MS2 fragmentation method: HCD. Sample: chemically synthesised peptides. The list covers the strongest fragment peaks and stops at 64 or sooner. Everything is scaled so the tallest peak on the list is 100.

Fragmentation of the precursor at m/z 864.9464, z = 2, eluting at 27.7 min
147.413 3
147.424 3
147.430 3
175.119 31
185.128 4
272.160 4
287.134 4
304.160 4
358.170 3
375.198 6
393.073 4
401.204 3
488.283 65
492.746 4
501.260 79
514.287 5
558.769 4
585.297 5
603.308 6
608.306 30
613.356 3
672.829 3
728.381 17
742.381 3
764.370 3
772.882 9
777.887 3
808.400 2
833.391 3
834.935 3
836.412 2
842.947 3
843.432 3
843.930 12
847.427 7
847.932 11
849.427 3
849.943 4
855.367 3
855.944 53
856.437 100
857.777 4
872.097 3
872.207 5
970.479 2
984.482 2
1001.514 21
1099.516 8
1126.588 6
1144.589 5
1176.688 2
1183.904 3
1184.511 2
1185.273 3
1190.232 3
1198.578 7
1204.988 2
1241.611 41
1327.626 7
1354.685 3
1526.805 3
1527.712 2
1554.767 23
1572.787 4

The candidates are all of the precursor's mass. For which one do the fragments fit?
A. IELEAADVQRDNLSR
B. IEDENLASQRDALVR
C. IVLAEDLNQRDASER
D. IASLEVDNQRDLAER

D, IASLEVDNQRDLAER.

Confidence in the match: 99%
Explained peaks: 856.437 precursor-NH3++; 501.260 y8++; 488.283 y4+; 855.944 precursor-H2O++; 1241.611 b11+; 175.119 y1+; 608.306 y10++; 1554.767 b14+; 1001.514 y8+; 728.381 b7+; 772.882 y13++; 1099.516 y9-NH3+; 1198.578 y10-NH3+; 1327.626 y11-NH3+; 603.308 y5+; 1126.588 b10+; 375.198 y3+; 514.287 b5+; 585.297 y5-H2O+; 287.134 y2-NH3+; 492.746 y8-NH3++; 272.160 b3+; 558.769 y9++; 185.128 b2+; 304.160 y2+; 742.381 y6-NH3+; 764.370 y13-NH3++; 401.204 internal ASLE; 613.356 b6+; 672.829 y11++; 358.170 y3-NH3+; 777.887 b14++; 1354.685 b12+; 970.479 b9+; 984.482 y8-NH3+; 808.400 y14++